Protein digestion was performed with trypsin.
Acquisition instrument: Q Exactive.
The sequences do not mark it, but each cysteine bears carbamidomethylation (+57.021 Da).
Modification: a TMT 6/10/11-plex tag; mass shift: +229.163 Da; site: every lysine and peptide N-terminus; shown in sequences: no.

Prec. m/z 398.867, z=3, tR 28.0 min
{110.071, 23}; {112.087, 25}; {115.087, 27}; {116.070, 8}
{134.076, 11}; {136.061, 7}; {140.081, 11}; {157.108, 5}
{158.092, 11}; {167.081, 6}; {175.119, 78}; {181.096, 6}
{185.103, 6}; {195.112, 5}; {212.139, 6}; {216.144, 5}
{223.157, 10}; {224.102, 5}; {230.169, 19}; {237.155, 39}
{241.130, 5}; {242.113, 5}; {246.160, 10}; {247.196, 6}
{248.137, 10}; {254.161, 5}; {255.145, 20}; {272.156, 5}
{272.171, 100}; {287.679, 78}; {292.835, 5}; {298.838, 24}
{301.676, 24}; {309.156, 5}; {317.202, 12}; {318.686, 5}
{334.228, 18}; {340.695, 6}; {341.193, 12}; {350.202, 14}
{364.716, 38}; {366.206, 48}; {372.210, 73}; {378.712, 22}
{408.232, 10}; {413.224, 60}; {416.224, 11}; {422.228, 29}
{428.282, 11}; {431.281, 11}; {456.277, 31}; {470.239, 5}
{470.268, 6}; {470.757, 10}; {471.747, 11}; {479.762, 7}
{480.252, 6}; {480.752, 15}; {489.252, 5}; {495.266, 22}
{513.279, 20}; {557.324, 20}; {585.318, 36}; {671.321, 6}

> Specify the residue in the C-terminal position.
R (arginine).

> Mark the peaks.
175.119  y1
272.171  y2
317.202  b1
237.155  b2²⁺
301.676  b3²⁺
350.202  b4²⁺
378.712  b5²⁺
157.108  y1-H2O
158.092  y1-NH3
254.161  y2-H2O
255.145  y2-NH3
341.193  y3-H3PO4
495.266  y5-H3PO4
248.137  y5-H3PO4²⁺
456.277  b2-NH3
585.318  b3-NH3
413.224  b6-H3PO4²⁺
366.206  precursor-H3PO4³⁺
112.087  immonium R-NH3
230.169  whole tag

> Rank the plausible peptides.
  SREPGS(ph)PR - 99%

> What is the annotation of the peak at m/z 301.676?
The ion at m/z 301.676 is b3²⁺, corresponding to the first 3 residues (SRE), charge 2+.